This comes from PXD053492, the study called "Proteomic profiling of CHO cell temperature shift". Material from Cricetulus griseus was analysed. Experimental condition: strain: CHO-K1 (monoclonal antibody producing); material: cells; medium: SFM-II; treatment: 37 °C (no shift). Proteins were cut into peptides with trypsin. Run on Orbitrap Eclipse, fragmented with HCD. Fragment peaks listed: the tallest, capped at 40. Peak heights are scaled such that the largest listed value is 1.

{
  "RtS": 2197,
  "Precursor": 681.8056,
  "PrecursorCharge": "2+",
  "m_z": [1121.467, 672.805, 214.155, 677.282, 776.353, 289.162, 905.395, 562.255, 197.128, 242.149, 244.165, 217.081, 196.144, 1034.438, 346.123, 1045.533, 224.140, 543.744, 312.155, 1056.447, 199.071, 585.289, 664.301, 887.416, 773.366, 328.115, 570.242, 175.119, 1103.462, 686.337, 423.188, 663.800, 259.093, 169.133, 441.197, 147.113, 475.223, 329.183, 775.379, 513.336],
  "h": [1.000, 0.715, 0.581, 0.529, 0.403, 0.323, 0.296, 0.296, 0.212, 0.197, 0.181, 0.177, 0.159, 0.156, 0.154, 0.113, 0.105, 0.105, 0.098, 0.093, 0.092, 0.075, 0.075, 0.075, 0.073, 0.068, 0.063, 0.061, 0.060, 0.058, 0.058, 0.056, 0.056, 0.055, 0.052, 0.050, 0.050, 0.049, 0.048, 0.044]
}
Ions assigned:
175.12	y1+
289.16	y2+
475.22	y4+
562.26	y5+
677.28	y6+
776.35	y7+
905.40	y8+
1034.44	y9+
1121.47	y10+
242.15	b2+
329.18	b3+
686.34	b6+
1103.46	y10-H2O+
224.14	b2-H2O+
312.16	b3-NH3+
441.20	b4-NH3+
570.24	b5-NH3+
1056.45	b10-H2O+
214.16	a2+
672.81	prec-H2O++
199.07	SE-H2O internal
217.08	SE internal
259.09	EE internal
328.12	SEE-H2O internal
346.12	SEE internal
Matches:
1. QISEEVDSADNR (confidence 99%)
Mods: none
Chemical formula: C53H87N17O25
Theoretical neutral mass: 1361.6059 Da
Precursor mass error: -6.8 ppm
Share of listed intensity explained: 81%
Neutral mass: 1361.597 Da
Order taken from the database: Q1-I2, A9-D10